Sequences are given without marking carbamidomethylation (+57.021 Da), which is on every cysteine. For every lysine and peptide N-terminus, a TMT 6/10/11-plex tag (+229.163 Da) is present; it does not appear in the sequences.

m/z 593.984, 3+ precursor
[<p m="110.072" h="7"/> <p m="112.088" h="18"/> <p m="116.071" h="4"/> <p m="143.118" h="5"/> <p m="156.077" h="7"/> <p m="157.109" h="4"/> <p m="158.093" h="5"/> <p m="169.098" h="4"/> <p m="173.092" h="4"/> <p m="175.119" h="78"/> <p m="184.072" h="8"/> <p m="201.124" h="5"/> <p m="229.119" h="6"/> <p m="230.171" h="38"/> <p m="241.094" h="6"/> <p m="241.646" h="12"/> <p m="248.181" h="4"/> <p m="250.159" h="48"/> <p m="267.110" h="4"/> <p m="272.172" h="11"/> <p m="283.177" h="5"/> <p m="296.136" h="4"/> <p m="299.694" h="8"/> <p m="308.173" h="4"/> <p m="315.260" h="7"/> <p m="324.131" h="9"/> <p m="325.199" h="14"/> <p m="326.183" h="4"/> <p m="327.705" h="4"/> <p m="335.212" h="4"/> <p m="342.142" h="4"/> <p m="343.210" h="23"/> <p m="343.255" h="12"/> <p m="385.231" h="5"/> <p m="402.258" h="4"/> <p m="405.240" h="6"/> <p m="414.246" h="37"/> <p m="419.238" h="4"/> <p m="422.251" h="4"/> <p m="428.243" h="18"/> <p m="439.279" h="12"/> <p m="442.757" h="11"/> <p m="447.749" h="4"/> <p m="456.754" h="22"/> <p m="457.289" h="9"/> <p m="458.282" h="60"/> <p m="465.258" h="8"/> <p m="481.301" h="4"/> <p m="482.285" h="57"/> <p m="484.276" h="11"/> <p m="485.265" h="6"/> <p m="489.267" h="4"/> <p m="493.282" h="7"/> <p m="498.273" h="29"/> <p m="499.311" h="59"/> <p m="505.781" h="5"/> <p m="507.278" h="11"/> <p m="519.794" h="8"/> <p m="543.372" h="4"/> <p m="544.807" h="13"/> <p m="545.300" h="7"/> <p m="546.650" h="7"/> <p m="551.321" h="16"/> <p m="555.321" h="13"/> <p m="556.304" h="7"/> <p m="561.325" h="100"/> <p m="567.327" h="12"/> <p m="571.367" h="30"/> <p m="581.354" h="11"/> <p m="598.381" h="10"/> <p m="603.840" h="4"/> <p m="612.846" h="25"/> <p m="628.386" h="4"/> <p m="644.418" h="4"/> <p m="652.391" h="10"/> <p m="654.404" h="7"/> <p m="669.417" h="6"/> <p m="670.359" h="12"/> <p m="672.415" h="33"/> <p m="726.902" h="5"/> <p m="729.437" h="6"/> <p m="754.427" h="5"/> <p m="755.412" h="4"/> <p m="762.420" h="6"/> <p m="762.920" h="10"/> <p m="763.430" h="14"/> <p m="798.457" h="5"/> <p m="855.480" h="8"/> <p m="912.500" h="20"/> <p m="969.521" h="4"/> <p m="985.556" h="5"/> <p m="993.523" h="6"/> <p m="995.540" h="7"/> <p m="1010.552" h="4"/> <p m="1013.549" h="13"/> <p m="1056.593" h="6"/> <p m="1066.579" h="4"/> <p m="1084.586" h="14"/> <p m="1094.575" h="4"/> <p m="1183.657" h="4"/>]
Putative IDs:
1) LDLTGS[Phospho]GGTAVPARR	high
Formula: C69[13C]4H128N22[15N]O26P
Monoisotopic mass: 1778.9243 Da
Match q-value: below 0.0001
Protein match: Heat shock 70 kDa protein 12A (Hspa12a, Q8K0U4)
Species: Mus musculus
Residues whose order the peaks leave open: G8-T9, A13-R14
Assignments: 561.325 -> p-H3PO4+++ | 175.119 -> y1 | 458.282 -> b2 | 499.311 -> y4 | 482.285 -> y4-NH3 | 250.159 -> y4++ | 230.171 -> tag ion | 414.246 -> y8++ | 672.415 -> b4 | 571.367 -> b3 | 612.846 -> y13-H3PO4++ | 912.500 -> b8-H3PO4 | 112.088 -> Imm-R-NH3 | 325.199 -> internal-PAR | 1084.586 -> b10-H3PO4 | 1013.549 -> b9-H3PO4 | 670.359 -> y14-H3PO4++ | 241.646 -> y4-NH3++ | 343.255 -> b1 | 581.354 -> y5-NH3 | 442.757 -> y9++ | 598.381 -> y5 | 652.391 -> y6-NH3 | 299.694 -> y5++ | 855.480 -> b7-H3PO4 | 315.260 -> a1 | 556.304 -> y12-H3PO4++ | 654.404 -> b4-H2O | 729.437 -> b5 | 669.417 -> y6 | 229.119 -> internal-DL | 405.240 -> y8-H2O++ | 201.124 -> internal-DL-CO | 158.093 -> y1-NH3 | 385.231 -> y3-NH3 | 754.427 -> b14-H3PO4++ | 798.457 -> b6-H3PO4 | 505.781 -> y11-H3PO4++ | 173.092 -> internal-TA | 1183.657 -> b11-H3PO4 | 1010.552 -> y11-H3PO4 | 644.418 -> a4 | 402.258 -> y3 | 481.301 -> y4-H2O | 169.098 -> internal-PA | 335.212 -> y6++ | 543.372 -> a3 | 157.109 -> y1-H2O

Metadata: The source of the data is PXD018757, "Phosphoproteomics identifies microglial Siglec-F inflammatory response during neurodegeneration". This one is from Mus musculus. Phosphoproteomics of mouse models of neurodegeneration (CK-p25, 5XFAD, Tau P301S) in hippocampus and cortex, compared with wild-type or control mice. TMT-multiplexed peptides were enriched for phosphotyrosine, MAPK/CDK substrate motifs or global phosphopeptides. The sample: method: TMT labelled, phosphopeptide enrichment, LC-MS/MS. The protein sample was treated with trypsin for digestion. Fragmentation = HCD.